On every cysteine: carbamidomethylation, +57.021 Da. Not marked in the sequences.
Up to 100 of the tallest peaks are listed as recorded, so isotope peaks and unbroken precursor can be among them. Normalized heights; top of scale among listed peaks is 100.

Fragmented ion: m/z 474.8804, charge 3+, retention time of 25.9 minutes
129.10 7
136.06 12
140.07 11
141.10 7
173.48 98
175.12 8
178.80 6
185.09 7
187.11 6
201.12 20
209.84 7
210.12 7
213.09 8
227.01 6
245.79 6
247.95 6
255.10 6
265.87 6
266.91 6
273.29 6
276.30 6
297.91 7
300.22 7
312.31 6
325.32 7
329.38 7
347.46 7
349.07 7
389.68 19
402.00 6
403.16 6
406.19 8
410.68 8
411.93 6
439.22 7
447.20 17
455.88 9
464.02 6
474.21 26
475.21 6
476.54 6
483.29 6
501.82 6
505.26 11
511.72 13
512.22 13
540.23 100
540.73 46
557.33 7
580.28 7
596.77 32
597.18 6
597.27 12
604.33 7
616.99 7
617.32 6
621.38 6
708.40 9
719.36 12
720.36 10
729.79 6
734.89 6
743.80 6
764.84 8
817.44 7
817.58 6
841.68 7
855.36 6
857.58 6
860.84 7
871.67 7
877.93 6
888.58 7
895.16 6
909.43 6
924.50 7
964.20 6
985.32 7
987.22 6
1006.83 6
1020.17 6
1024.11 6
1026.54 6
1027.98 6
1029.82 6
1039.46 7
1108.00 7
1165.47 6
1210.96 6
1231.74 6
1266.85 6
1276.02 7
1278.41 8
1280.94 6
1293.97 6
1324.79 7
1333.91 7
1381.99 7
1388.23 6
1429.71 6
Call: ETLGEDTCDARR
Probability: 99%
Close rivals: n/a
PTMs: only the fixed ones; Monoisotopic mass: 1421.6205 Da; Backbone bonds with an ion: 6 of 11; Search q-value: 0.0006; Measured neutral mass: 1421.619 Da
Identified fragments: {"175.12": "y1", "213.09": "b2-H2O", "389.68": "y6++", "447.20": "y7++", "511.72": "y8++", "512.22": "y8++ isotope", "540.23": "y9++", "540.73": "y9++ isotope", "596.77": "y10++", "597.27": "y10++ isotope"}

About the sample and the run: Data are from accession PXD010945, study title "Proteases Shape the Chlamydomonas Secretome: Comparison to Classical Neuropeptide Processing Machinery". Organism: Chlamydomonas reinhardtii. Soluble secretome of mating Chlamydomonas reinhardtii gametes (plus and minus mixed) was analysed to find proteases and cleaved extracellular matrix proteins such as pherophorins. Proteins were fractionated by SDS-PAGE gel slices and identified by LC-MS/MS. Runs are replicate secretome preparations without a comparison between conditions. Protease used: trypsin. The spectra come from Orbitrap Fusion, and fragmentation was by HCD.